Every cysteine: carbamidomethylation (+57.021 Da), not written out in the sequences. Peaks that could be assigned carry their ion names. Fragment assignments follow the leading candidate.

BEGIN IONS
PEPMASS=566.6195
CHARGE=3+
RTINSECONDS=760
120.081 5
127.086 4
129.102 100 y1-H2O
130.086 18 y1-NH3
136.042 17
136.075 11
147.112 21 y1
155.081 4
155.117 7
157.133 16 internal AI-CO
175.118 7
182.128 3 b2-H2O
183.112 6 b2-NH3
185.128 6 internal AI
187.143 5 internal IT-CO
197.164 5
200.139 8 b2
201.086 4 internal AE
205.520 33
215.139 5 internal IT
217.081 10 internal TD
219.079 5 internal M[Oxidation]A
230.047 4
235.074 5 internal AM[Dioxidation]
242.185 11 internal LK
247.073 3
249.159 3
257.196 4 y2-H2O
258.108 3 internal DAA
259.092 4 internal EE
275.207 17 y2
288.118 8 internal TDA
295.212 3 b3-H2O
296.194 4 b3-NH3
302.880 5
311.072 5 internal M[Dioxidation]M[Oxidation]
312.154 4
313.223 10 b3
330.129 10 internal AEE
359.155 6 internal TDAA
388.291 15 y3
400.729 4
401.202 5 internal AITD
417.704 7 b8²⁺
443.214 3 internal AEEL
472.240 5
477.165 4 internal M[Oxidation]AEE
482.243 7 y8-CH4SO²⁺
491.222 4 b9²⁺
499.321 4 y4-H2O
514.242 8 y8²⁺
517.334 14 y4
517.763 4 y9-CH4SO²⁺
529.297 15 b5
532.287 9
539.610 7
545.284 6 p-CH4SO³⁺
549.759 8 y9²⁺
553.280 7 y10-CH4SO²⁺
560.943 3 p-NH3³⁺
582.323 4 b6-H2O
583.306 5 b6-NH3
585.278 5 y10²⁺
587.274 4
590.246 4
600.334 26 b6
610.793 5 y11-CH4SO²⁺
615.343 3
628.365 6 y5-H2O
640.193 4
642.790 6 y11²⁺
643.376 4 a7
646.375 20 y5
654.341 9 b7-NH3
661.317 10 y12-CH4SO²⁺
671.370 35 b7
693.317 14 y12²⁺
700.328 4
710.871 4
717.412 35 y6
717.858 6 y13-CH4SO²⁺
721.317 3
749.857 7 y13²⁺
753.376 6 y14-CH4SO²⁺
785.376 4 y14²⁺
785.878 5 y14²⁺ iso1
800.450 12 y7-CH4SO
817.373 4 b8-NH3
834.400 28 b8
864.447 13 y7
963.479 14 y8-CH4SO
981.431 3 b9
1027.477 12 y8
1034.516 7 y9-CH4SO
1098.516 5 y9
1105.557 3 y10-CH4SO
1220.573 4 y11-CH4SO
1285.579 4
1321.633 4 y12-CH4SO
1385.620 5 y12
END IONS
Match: KAITDAAM[Dioxidation]M[Oxidation]AEELKK - fairly high, 90%
PTMs: dioxidation on M8 and oxidation on M9
Molecular formula: C70H124N18O26S2
Calculated mass: 1696.8376 Da
Precursor mass error: -0.5 ppm
Share of listed intensity explained: 81%
Backbone bonds with an ion: 14 of 14
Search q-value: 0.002
Observed mass: 1696.837 Da
Residues whose order the peaks leave open: none

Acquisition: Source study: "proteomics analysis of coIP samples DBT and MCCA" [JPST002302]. Species sampled: Mus musculus. Experimental condition: treatment: anti-MCCA antibody pull-down. Proteins were proteolysed with trypsin. Mass spectrometer Q Exactive, fragmentation HCD.